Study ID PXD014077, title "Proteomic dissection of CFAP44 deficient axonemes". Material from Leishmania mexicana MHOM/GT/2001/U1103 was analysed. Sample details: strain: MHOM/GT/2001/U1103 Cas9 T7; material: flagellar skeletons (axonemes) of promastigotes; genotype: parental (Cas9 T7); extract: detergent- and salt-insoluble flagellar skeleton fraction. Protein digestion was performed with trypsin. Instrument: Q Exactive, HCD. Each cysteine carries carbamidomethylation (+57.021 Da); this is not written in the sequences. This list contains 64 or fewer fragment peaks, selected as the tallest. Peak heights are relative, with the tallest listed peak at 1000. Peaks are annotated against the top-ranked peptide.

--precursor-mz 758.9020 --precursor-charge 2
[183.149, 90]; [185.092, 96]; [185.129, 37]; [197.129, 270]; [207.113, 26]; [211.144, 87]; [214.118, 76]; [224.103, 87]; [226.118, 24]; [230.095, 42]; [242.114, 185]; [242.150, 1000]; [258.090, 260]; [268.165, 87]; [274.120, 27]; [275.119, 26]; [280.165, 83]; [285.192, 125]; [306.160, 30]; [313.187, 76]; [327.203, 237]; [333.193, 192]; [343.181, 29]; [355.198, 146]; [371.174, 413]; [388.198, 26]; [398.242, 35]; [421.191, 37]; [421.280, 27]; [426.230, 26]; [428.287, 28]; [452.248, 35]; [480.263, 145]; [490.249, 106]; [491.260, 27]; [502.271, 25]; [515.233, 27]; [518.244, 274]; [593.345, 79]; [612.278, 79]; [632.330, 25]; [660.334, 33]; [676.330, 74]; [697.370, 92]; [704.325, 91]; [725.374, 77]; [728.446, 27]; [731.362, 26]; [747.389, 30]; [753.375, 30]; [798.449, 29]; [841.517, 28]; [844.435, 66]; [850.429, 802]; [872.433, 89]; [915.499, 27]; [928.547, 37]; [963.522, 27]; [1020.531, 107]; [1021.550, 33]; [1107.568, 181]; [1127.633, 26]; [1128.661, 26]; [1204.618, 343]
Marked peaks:
242.150,b3+
850.429,y6+
371.174,LPC internal
1204.618,y10+
518.244,PCLF internal
258.090,PC internal
333.193,y2+
242.114,PSG internal
1107.568,y9+
355.198,PSGL internal
480.263,y3+
285.192,a4+
1020.531,y8+
185.092,PS internal
704.325,PCLFW internal
183.149,LP-CO internal
268.165,GLP internal
224.103,PSG-H2O internal
211.144,LP internal
612.278,PSGLPC internal
593.345,y4+
214.118,AAA internal
313.187,b4+
230.095,PC-CO internal
421.191,CLF internal
452.248,PSGLP internal
753.375,y5+
274.120,CL internal
Potential peptides:
1. VAAAPSGLPCLFWK (99%)
Modifications: only the fixed ones
Calculated mass: 1515.7908 Da
Error: -0.9 ppm
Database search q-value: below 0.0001
Protein: Dynein heavy chain (LMXM_36_0950, E9ASL5)
Position in protein: 127-140
Taxon: Leishmania mexicana
Neutral mass: 1515.789 Da
Order not fixed by the main ion series: V1-A3, G7-L8, W13-K14